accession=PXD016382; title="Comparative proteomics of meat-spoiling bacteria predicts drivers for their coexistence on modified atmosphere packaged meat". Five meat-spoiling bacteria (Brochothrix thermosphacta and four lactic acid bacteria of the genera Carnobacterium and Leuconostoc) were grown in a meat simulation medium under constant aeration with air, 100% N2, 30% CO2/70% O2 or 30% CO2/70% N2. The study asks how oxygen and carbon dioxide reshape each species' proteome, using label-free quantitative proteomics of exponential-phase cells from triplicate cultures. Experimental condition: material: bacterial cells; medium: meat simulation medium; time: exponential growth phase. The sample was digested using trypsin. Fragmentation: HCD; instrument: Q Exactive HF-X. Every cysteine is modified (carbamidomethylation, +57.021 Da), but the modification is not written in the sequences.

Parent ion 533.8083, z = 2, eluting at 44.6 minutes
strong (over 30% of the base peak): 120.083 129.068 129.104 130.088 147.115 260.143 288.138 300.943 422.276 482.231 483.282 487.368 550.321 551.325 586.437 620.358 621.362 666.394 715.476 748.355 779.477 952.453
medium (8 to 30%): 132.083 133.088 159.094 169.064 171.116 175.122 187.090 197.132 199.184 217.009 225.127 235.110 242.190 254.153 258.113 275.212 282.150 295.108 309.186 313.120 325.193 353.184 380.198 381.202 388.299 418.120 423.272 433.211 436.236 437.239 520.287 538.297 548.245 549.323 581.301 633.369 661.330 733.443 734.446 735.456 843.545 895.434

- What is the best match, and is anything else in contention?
  1. TWLKDYLK, confident

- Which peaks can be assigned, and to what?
  147.12 is y1, 423.27 is y3, 538.30 is y4, 666.39 is y5, 779.48 is y6, 483.28 is y7 2+, 288.14 is b2, 129.10 is y1-H2O, 130.09 is y1-NH3, 242.19 is y2-H2O, 520.29 is y4-H2O, 260.14 is a2, 159.09 is immonium W
Likely also present: EGGSIALNFR, 2+, precursor 532.29. Ions: 175.12 is y1, 436.24 is y3, 549.32 is y4, 620.36 is y5, 733.44 is y6